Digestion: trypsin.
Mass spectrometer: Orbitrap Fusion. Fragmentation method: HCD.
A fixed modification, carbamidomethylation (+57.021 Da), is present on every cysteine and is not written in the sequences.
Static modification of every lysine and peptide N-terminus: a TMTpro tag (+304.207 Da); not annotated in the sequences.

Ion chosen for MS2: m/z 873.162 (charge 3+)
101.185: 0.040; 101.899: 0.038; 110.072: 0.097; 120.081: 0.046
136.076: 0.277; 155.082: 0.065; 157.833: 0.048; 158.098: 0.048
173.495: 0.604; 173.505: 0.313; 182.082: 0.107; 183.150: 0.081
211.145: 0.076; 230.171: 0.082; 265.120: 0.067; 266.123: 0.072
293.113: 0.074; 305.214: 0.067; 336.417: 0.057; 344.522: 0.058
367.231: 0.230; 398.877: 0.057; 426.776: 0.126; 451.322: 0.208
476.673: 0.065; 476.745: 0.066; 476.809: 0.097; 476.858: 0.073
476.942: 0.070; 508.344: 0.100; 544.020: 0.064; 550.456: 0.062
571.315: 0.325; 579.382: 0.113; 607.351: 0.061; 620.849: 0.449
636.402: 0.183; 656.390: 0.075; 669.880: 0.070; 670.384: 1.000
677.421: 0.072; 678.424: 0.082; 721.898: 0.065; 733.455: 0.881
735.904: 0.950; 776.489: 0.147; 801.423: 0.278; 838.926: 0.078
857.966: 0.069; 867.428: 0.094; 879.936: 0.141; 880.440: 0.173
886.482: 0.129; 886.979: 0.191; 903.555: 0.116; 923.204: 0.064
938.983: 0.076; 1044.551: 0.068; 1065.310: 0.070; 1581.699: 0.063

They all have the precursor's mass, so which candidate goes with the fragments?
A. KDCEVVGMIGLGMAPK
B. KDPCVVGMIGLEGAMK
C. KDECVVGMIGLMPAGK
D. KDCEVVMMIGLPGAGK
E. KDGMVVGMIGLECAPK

D, i.e. KDCEVVMMIGLPGAGK.

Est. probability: 0.99
Fragment matches:
* 670.384 = b6 2+
* 735.904 = b7 2+
* 733.455 = y5
* 620.849 = b5 2+
* 571.315 = b4 2+
* 801.423 = b8 2+
* 367.231 = y5 2+
* 451.322 = y1
* 886.979 = b10 2+ 13C
* 636.402 = y4
* 886.482 = b10 2+
* 426.776 = b2 2+
* 903.555 = y7
* 579.382 = y3
* 508.344 = y2
* 183.150 = internal LP-CO
* 211.145 = internal LP
* 857.966 = b9 2+
* 305.214 = whole tag
* 155.082 = internal PG